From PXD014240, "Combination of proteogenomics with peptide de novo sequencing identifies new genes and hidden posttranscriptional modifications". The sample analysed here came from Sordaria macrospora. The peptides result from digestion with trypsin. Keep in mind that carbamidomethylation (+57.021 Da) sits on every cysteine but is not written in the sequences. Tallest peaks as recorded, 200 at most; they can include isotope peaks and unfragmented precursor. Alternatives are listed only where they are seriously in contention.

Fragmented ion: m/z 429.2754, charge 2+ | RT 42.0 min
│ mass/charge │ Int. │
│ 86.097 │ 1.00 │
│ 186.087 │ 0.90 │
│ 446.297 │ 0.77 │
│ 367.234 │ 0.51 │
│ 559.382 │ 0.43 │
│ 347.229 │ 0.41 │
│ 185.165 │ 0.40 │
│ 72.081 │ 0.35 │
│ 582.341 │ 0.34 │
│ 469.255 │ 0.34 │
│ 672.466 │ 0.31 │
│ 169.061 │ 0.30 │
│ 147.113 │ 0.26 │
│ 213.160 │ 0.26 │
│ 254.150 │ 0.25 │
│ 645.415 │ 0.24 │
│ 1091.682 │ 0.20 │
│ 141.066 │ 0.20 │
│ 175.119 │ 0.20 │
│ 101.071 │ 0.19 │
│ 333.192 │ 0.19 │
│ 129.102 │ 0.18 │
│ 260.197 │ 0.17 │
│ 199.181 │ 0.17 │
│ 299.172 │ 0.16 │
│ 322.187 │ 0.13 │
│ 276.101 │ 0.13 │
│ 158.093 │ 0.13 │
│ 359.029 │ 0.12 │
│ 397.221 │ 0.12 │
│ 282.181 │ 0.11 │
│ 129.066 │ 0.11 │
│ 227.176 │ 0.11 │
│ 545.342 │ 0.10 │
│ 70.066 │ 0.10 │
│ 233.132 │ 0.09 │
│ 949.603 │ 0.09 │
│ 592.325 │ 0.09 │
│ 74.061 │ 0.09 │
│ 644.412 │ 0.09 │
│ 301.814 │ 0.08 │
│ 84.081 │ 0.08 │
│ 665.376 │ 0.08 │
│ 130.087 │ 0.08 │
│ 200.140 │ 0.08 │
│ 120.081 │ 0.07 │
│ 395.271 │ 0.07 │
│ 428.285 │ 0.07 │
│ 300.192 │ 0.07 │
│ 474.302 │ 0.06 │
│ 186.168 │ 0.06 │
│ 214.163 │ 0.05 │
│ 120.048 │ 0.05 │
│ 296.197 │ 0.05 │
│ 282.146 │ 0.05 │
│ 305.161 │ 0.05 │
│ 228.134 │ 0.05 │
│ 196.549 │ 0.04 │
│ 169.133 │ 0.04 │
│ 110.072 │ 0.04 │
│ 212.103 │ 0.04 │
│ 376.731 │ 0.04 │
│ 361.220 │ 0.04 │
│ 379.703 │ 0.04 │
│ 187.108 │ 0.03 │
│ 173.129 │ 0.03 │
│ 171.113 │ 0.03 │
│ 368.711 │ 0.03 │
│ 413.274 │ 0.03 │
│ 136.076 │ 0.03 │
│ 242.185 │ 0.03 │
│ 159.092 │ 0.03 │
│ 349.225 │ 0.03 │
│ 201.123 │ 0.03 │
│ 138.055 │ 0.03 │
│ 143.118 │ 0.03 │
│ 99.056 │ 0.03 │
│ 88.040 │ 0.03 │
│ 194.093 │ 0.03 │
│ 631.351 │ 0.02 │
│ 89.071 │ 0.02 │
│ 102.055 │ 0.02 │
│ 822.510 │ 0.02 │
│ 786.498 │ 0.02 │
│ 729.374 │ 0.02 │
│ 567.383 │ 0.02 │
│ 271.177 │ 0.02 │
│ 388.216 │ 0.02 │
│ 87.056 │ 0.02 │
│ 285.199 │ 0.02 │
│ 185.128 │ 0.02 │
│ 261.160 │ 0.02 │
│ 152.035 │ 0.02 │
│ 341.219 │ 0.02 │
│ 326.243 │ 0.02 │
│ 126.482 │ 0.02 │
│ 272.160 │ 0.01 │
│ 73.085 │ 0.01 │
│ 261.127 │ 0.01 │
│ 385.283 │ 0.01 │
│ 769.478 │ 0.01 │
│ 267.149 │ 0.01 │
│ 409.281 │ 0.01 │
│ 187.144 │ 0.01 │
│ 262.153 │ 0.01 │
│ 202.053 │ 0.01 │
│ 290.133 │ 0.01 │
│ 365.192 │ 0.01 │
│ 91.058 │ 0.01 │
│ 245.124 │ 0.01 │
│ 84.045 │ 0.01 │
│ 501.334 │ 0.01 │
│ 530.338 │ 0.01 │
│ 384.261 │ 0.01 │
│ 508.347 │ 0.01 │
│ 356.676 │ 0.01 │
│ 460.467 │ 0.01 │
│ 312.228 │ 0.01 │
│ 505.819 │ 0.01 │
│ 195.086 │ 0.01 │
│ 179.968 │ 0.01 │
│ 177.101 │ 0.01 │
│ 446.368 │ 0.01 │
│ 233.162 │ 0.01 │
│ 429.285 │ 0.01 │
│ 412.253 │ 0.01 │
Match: ANLIVSLK - 99%
Mods: none; Chemical formula: C39H72N10O11; Calculated monoisotopic mass: 856.5382 Da; Precursor error: -2.3 ppm; Cleavages seen: 6 of 7; Protein: Uncharacterized protein (SMACR_12071, A0A8S8ZY69); Position in protein: 760-767; Measured neutral mass: 856.536 Da
Peak labels:
- 72.081: immonium V
- 73.085: immonium V isotope
- 84.081: immonium K-17
- 86.097: immonium L/I
- 87.056: immonium N
- 129.102: y1-18
- 130.087: y1-17
- 147.113: y1
- 158.093: a2
- 169.061: b2-17
- 173.129: internal-SL-28
- 185.165: internal-IV-28
- 186.087: b2
- 186.168: internal-IV-28 isotope
- 187.108: internal-VS
- 199.181: internal-LI-28
- 200.140: internal-NL-28
- 201.123: internal-SL
- 213.160: internal-IV
- 214.163: internal-IV isotope
- 227.176: internal-LI
- 228.134: internal-NL
- 242.185: y2-18
- 260.197: y2
- 271.177: a3
- 282.146: b3-17
- 282.181: internal-IVS-18
- 299.172: b3
- 300.192: internal-IVS
- 326.243: internal-LIV
- 341.219: internal-NLI
- 347.229: y3
- 384.261: a4
- 412.253: b4
- 413.274: internal-LIVS
- 428.285: y4-18
- 429.285: y4-18 isotope
- 446.297: y4
- 559.382: y5
- 672.466: y6
- 769.478: y7-17